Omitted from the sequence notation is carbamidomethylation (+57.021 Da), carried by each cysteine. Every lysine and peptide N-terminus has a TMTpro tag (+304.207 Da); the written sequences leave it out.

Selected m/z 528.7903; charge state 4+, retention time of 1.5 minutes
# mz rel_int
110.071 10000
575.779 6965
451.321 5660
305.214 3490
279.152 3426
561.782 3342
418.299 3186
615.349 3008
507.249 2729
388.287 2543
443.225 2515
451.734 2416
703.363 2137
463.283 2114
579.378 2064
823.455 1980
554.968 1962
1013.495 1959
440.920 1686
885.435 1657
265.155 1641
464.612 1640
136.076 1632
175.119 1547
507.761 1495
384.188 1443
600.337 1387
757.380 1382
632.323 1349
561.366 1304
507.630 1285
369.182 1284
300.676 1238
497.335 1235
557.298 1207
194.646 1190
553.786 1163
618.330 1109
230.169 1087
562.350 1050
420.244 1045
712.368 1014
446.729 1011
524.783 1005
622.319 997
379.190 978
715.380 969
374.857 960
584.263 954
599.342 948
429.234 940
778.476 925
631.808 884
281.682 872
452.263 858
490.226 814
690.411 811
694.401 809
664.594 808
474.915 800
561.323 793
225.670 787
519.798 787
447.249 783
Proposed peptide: DHAEQQHIAAQQK (confidence 99%)
Mods: only the fixed ones
Formula: C78[13C]14H148N24[15N]4O28
Precursor mass error: -2.3 ppm
Share of listed intensity explained: 50%
Bonds covered: 11 of 12
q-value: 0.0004
Observed mass: 2111.132 Da
Ions assigned:
* 451.321 = y1
* 579.378 = y2
* 778.476 = y4
* 420.244 = b1
* 557.298 = b2
* 279.152 = b2^2
* 757.380 = b4
* 379.190 = b4^2
* 885.435 = b5
* 443.225 = b5^2
* 1013.495 = b6
* 507.249 = b6^2
* 575.779 = b7^2
* 384.188 = b7^3
* 632.323 = b8^2
* 703.363 = b10^2
* 561.366 = y2-H2O
* 562.350 = y2-NH3
* 281.682 = y2-NH3^2
* 690.411 = y3-NH3
* 600.337 = a3
* 110.071 = H immonium
* 305.214 = intact tag

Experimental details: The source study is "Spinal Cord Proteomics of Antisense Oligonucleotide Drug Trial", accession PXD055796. The sample was prepared from Homo sapiens. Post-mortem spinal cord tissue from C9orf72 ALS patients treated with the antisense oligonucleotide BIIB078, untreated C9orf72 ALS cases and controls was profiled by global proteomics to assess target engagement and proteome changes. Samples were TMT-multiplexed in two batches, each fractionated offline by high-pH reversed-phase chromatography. Sample details: run type: fraction series; material: spinal cord tissue; extract: high-pH reversed-phase peptide fraction; fraction: 56. enzyme=trypsin. Instrument used: Orbitrap Astral. Fragmentation used: HCD.